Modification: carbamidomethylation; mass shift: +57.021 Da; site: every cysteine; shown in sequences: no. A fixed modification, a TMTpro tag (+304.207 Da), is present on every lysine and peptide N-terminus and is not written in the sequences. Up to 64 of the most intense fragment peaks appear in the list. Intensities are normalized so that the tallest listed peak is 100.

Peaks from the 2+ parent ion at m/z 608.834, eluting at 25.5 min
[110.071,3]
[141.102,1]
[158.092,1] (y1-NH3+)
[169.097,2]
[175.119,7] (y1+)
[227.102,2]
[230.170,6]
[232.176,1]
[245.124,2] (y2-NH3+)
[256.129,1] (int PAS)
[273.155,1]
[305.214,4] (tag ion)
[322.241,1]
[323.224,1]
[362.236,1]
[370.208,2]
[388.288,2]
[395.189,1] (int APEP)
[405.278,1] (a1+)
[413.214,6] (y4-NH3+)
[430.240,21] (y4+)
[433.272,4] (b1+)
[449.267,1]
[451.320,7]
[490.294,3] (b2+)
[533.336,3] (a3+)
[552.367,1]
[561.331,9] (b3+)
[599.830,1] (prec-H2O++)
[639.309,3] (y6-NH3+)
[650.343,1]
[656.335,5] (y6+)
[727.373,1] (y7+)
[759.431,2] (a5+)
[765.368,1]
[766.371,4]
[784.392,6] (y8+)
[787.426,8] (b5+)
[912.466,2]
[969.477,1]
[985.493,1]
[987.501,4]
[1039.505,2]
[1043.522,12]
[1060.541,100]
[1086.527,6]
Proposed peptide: QGAPEPASR
Assignment confidence: 0.99
Other possibilities: -
Monoisotopic mass: 1215.6532 Da | Explained intensity: 36% | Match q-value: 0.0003 | Source protein: Condensin-2 complex subunit H2 (Ncaph2, Q8BSP2) | Protein's organism: Mus musculus | Order not fixed by the main ion series: P4-E5, P6-S8

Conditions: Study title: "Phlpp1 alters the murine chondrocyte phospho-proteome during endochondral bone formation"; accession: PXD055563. The sample material stems from Mus musculus. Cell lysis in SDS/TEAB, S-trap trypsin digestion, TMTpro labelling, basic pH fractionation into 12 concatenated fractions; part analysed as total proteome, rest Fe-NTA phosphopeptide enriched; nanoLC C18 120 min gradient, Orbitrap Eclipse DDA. Sample conditions: material: chondrocytes; extract: total protein (unenriched); fraction: 01. Peptides were produced with trypsin as the protease.